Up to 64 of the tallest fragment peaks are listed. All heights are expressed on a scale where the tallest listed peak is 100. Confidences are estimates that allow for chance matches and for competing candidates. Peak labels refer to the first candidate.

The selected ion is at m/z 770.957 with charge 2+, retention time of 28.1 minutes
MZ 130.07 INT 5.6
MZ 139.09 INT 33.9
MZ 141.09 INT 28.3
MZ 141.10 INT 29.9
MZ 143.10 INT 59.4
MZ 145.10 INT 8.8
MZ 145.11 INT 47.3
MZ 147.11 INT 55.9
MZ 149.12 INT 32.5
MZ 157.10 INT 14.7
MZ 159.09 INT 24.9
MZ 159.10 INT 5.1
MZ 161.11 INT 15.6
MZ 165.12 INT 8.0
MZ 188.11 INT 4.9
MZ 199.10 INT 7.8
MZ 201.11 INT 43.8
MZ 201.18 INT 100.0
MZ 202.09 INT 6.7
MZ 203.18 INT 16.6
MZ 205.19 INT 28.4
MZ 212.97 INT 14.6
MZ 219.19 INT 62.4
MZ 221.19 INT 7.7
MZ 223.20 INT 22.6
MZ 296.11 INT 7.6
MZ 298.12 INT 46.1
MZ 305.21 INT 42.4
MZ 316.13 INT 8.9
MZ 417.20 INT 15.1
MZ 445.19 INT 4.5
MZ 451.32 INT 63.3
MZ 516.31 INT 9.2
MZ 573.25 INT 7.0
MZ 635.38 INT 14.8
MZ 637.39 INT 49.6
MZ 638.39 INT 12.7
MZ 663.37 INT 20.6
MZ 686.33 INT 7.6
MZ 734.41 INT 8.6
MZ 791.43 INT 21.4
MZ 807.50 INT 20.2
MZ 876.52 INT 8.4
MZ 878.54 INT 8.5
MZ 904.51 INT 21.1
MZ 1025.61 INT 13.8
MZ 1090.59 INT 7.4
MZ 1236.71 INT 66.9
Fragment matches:
451.32: y1 +K(+304.21)
637.39: y2 +W
807.50: y4 +GI
878.54: y5 +A
1025.61: y6 +F
516.31: b2 +(+304.21)-PN
663.37: b3 +F
734.41: b4 +A
791.43: b5 +G
904.51: b6 +I
1090.59: b7 +W
635.38: a3
876.52: a6
159.09: immonium W
305.21: cleaved tag
Possible identities: {"(+304.21)-PNFAGIWK(+304.21)": 0.99}
PTMs: an iTRAQ 8-plex tag on the N-terminus and an iTRAQ 8-plex tag on K8
Formula: C60[13C]14H113N17[15N]2O16
Bonds covered: 6 of 7
Neutral mass: 1539.899 Da
Residues whose order the peaks leave open: P1-N2

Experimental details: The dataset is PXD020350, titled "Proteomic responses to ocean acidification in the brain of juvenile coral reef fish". Sample organism: Acanthochromis polyacanthus. Recorded for this sample: material: whole brain; time: juvenile, 5 weeks old; extract: protein, tryptic peptides, SCX fractionated; mixed channels: control and elevated CO2 (short-term, long-term, inter-generational) for sensitive and tolerant parental phenotypes. Digestion: trypsin. Spectra from Q Exactive HF.